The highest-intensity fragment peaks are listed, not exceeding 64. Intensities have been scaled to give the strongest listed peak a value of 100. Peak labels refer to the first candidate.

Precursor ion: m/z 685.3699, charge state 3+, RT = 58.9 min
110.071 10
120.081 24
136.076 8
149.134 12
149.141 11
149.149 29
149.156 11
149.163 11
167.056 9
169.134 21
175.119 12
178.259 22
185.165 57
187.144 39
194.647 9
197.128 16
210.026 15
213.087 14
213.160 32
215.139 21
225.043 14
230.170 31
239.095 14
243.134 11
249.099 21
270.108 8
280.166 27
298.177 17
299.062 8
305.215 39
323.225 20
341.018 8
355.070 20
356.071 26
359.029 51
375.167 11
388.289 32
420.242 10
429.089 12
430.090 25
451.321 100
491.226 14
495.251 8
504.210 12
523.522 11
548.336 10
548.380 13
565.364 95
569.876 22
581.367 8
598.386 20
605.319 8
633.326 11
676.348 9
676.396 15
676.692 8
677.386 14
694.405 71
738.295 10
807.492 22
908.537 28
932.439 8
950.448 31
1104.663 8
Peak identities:
ion	m/z
y1 +K[TMTpro]	451.321
y2 +N	565.364
y3 +E	694.405
y4 +I	807.492
y5 +T	908.537
y7 +PV	1104.663
b2 +LV	213.160
b6	633.326
b9 +TTD	950.448
y2-NH3	548.336
y3-H2O	676.396
y3-NH3	677.386
b9-H2O	932.439
a2	185.165
internal PVT-H2O	280.166
internal PVT	298.177
imm. F	120.081
cleaved tag	305.215
Candidate: LVESGFTTDPVTIENK[TMTpro]
Assignment confidence: confident, 99%
Competing matches: nothing close
Modifications: a TMTpro tag on K16; Calculated monoisotopic mass: 2053.0904 Da; Precursor error: -1.2 ppm; Explained intensity: 45%; Backbone bonds with an ion: 8 of 15; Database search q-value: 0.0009; Protein match: Immunoglobulin heavy constant mu (Ighm, P01872); Protein positions: 155-170; Taxon: Mus musculus; Observed mass: 2053.088 Da; Order not fixed by the main ion series: L1-V2, E3-F6, T7-D9, P10-V11

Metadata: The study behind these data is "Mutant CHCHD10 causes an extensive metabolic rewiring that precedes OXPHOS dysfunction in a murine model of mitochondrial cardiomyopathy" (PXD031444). The sample analysed here came from Mus musculus. Conditions of this sample: material: heart. Enzyme used for proteolysis: trypsin. Acquired on Orbitrap Fusion Lumos with HCD.